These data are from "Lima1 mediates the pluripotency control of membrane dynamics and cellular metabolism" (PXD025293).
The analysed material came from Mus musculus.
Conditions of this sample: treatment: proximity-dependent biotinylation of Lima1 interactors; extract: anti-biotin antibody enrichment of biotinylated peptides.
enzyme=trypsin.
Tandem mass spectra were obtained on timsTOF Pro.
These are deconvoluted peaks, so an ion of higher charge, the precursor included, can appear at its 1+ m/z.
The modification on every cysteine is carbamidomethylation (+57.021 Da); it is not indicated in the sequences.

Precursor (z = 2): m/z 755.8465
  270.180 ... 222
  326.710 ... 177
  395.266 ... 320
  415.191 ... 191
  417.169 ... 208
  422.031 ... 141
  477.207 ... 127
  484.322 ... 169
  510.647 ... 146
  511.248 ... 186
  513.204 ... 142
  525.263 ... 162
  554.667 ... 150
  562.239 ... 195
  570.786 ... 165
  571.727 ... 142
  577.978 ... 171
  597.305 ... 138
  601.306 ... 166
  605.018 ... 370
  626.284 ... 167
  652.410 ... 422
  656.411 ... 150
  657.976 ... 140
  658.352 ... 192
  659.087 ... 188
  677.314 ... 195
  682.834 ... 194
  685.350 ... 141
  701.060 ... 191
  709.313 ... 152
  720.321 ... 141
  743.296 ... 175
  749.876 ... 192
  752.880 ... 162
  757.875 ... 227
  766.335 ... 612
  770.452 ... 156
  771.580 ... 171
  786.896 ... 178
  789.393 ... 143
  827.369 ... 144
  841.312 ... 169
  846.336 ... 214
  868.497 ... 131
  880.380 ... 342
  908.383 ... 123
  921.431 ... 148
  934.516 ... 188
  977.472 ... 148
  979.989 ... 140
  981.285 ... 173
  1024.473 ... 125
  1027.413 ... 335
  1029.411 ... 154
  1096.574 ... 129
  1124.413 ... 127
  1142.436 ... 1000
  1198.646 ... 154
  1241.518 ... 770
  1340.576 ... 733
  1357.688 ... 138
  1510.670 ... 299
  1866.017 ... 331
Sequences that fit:
- GLVVDM(+15.99)NGFEEER [0.99]
Modified residues: oxidation on M6; Elemental formula: C63H99N17O24S; Precursor error: +1.0 ppm; Matched intensity: 34%; Bonds covered: 8 of 12; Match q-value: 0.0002; Protein's organism: Mus musculus; Observed mass: 1509.678 Da; Stretches of unproven order: G1-L2, E10-R13
Fragment matches:
  1142.436 y9
  1241.518 y10
  1340.576 y11
  766.335 y6
  880.380 y7
  1027.413 y8
  270.180 b3
  562.239 y4
  415.191 y3-H2O
  709.313 y5
  571.727 y9++
  1124.413 y9-H2O